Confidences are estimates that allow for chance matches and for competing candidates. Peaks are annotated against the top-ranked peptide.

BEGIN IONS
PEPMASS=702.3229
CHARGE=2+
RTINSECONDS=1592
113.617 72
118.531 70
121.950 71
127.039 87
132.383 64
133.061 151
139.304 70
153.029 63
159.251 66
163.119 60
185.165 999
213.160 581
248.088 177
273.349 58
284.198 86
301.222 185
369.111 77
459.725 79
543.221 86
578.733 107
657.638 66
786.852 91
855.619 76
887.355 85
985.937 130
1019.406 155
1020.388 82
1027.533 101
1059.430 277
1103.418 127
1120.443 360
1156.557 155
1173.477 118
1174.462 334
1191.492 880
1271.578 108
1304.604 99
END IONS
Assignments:
ion	m/z
y(1) +N	133.061
y(2) +D	248.088
y(8)	1019.406
y(9) +T	1120.443
y(10) +A	1191.492
b(2) +VL	213.160
b(3) +A	284.198
b(9)	1027.533
b(10) +E	1156.557
b(11) +D	1271.578
y(7)-H2O	887.355
y(9)-NH3	1103.418
y(10)-H2O	1173.477
y(10)-NH3	1174.462
a(2)	185.165
ID: VLATNNREEEDN, 99%
Chemical formula: C55H90N18O25
Mass error: -0.9 ppm
Explained intensity: 68%
Bonds covered: 6 of 11
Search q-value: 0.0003
From protein: ATP-grasp domain-containing protein (PBR_2020, D8DWI7)
Residues whose order the peaks leave open: V1-L2, N5-E9

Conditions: The sample under study is from Segatella baroniae B14. The sample: strain: B14; material: cells; medium: M2-B. The digestion used trypsin. The instrument was Q Exactive HF, and the fragmentation method was HCD.